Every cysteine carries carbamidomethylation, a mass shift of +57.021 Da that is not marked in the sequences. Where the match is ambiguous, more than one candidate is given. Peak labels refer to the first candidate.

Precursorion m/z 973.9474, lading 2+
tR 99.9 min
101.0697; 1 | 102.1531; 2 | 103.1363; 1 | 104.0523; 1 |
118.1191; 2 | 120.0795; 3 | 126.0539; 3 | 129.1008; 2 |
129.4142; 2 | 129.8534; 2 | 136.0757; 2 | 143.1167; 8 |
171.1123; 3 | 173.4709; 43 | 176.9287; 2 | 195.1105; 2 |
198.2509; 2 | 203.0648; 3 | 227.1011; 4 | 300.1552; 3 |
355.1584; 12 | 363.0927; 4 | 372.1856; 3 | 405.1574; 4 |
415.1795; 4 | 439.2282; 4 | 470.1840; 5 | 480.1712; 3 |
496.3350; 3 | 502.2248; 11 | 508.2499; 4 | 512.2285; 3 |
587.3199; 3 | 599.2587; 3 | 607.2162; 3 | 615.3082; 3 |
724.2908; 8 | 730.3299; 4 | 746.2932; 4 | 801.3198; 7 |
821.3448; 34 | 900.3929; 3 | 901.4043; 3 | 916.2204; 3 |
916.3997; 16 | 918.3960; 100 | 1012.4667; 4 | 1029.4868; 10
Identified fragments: 480.1712 = y_4+, 724.2908 = y_6+ +PF, 821.3448 = y_7+ +P, 918.3960 = y_8+ +P, 171.1123 = b_2+ +GI, 300.1552 = b_3+ +E, 415.1795 = b_4+ +D, 512.2285 = b_5+ +P, 916.3997 = b_8+ +EQF, 1029.4868 = b_9+ +I, 900.3929 = y_8-H2O+, 1012.4667 = b_9-NH3+, 143.1167 = a_2+, 195.1105 = int PP, 203.0648 = int SD, 227.1011 = int PE, 355.1584 = int PEQ, 363.0927 = int CSD, 405.1574 = int PFC, 439.2282 = int PPPF, 470.1840 = int DPEQ, 502.2248 = int PEQF, 599.2587 = int PPPFC, 607.2162 = int PFCSD, 615.3082 = int PEQFI, 101.0697 = imm Q, 120.0795 = imm F, 901.4043 = y_8-H2O+ M+1
Putative peptide: GIEDPEQFIPPPFCSDV
Assignment confidence: 0.99
Formula: C88H127N19O29S; Explained intensity: 74%; Cleavages seen: 9 of 16; Protein's organism: Labeo rohita; Specificity: one end was not made by the enzyme; Order not shown by the fragments: G1-I2, E6-F8, P12-F13, C14-V17

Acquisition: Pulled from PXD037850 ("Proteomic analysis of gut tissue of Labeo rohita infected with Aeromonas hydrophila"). Organism(s): Labeo rohita. SDS lysis, FASP trypsin digestion, C18 tip cleanup; 1 ug peptides on Easy-nLC 1200 with Orbitrap Fusion, 120 min gradient, DDA, label-free quantification. Conditions of this sample: material: intestine tissue; treatment: vehicle (PBS injection); time: 48 hours post infection. Enzyme used for proteolysis: trypsin. Which instrument and fragmentation? Orbitrap Fusion and HCD.